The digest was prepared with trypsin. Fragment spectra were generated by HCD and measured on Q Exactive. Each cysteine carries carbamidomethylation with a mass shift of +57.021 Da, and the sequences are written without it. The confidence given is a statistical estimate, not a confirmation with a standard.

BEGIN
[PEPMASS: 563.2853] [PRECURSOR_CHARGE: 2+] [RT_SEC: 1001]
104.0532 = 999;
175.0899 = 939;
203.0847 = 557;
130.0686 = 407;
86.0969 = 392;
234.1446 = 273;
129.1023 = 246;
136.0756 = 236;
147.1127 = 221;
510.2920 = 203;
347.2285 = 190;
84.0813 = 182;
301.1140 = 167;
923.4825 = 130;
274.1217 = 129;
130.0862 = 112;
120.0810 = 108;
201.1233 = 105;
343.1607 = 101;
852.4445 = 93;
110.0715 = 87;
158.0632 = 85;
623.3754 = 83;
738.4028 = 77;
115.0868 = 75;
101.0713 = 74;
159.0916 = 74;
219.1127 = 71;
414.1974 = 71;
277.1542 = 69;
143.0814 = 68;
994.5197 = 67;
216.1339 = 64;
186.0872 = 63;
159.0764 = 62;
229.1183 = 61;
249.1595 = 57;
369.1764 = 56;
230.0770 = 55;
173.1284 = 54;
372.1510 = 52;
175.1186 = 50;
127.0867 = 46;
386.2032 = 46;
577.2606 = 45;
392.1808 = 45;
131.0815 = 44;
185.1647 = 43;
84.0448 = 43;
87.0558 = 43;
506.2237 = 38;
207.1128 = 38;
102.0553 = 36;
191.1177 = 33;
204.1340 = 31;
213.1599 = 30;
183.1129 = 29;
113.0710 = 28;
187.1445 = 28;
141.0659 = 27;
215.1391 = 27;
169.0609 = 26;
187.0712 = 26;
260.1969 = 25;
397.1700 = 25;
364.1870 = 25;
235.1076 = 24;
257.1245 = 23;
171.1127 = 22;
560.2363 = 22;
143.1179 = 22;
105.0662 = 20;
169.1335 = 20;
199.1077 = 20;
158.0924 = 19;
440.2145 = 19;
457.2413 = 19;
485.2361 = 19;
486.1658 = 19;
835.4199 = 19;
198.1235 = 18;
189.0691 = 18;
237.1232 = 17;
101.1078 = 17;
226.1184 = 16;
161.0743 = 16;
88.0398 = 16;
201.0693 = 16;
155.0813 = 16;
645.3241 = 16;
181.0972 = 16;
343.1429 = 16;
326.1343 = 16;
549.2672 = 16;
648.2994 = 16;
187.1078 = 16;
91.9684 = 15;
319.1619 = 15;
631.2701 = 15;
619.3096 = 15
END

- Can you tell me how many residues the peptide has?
  10 amino acid residues.

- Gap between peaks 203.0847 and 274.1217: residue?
  gap=71.0370; residue=alanine (A); residue mass=71.0371

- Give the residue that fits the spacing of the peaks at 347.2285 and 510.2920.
  Delta = 163.0635; match: tyrosine (Y) (residue mass 163.0633).

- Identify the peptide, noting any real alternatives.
  MAANDIYLSK
Chance of being right: 0.99

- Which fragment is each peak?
  104.0532: imm M, 175.0899: a2, 203.0847: b2, 86.0969: imm L/I, 234.1446: y2, 129.1023: y1-H2O, 136.0756: imm Y, 147.1127: y1, 510.2920: y4, 347.2285: y3, 84.0813: imm K-NH3, 301.1140: AND internal, 923.4825: y8, 274.1217: b3, 130.0862: y1-NH3, 201.1233: LS internal, 343.1607: NDI internal, 852.4445: y7, 623.3754: y5, 738.4028: y6, 115.0868: AA-CO internal, 414.1974: ANDI internal, 277.1542: IY internal, 143.0814: AA internal, 994.5197: y9, 216.1339: y2-H2O, 186.0872: AN internal, 229.1183: DI internal, 249.1595: IY-CO internal, 230.0770: ND internal, 173.1284: LS-CO internal, 372.1510: AAND internal, 392.1808: DIY internal, 87.0558: imm N, 506.2237: NDIY internal, 183.1129: LS-H2O internal, 364.1870: YLS internal, 257.1245: AAN internal, 158.0924: AN-CO internal, 486.1658: b5-NH3, 835.4199: y7-NH3, 101.1078: imm K, 88.0398: imm D

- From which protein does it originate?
  Aldehyde-alcohol dehydrogenase (adhE, A0AAW4MWR8, Catenibacterium mitsuokai), residues 242 to 251 (other genes whose proteins hold it: 1).